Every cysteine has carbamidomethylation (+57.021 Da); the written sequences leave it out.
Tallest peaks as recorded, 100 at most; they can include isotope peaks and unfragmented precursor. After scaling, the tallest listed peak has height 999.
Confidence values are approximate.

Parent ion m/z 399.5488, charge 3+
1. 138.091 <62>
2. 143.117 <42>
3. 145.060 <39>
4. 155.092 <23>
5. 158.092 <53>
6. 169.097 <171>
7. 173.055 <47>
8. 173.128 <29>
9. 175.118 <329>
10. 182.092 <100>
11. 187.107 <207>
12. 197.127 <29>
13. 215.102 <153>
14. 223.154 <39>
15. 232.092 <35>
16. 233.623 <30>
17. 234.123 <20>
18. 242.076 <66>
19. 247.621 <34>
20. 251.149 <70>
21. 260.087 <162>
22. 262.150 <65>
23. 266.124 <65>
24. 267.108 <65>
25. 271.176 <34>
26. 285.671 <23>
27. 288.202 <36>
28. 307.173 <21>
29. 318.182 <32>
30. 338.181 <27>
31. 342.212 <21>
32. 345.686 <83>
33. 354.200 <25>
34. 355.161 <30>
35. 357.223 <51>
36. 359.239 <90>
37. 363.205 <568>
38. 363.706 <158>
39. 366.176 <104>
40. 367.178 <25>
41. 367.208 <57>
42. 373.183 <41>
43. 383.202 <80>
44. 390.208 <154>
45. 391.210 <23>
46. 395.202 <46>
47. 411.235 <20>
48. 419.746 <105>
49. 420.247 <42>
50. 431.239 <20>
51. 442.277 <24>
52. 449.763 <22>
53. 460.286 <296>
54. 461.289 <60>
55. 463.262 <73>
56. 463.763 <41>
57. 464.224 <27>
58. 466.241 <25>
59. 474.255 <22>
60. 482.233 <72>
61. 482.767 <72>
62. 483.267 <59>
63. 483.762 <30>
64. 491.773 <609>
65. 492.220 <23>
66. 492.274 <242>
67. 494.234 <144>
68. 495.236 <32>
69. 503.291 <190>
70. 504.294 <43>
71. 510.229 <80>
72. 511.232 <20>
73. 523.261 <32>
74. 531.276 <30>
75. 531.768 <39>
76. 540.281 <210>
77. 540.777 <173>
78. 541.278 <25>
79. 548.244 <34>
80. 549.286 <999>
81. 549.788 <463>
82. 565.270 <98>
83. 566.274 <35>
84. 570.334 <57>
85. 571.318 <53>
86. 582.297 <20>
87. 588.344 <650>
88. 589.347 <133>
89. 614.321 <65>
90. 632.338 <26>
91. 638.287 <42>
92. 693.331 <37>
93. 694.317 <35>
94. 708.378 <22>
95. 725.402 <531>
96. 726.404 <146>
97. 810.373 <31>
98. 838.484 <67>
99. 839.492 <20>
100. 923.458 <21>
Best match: VDGSLHQTAIR
Conf.: firm
PTMs: none; Formula: C50H85N17O17; Calculated monoisotopic mass: 1195.6309 Da; Mass error: -5.3 ppm; Explained intensity: 72%; Bonds covered: 10 of 10; Precursor neutral mass: 1195.625 Da; Termini: one end was not made by the enzyme; Stretches of unproven order: none
What each peak is:
- y10++, 549.286
- y5, 588.344
- y9++, 491.773
- y6++, 363.205
- y6, 725.402
- y10++ isotope, 549.788
- y1, 175.118
- y4, 460.286
- y9++ isotope, 492.274
- y10-H2O++, 540.281
- a2, 187.107
- int DGS, 260.087
- y6++ isotope, 363.706
- b2, 215.102
- y6 isotope, 726.404
- y5 isotope, 589.347
- y7++, 419.746
- y3, 359.239
- y8++, 463.262
- y9-H2O++, 482.767
- int LH, 251.149
- y7, 838.484
- int DGS-H2O, 242.076
- int HQ, 266.124
- y4 isotope, 461.289
- y9-H2O++ isotope, 483.267
- y5-H2O, 570.334
- y1-NH3, 158.092
- y5-NH3, 571.318
- int DG, 173.055
- int GSLH, 395.202
- y7++ isotope, 420.247
- y8++ isotope, 463.763
- int LH-CO, 223.154
- int GS, 145.060
- y2, 288.202
- y2-NH3, 271.176
- int SLH, 338.181
- int SLHQ, 466.241
- y6-H2O++, 354.200
- y4-H2O, 442.277
- y5-H2O++, 285.671
- y6-NH3, 708.378
- y3-NH3, 342.212
- y7-NH3++, 411.235
- y7 isotope, 839.492

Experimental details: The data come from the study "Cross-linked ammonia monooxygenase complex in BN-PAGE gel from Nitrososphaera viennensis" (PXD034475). The sample was taken from Nitrososphaera viennensis EN76. Sample details: strain: EN76; material: membrane protein complex (ammonia monooxygenase band); treatment: DSSO cross-linking; medium: freshwater medium with ammonium chloride and pyruvate, continuous culture; extract: DDM membrane extract, BN-PAGE band 7. Digestion of the proteins employed trypsin. Spectra from Q Exactive HF, fragmentation method HCD.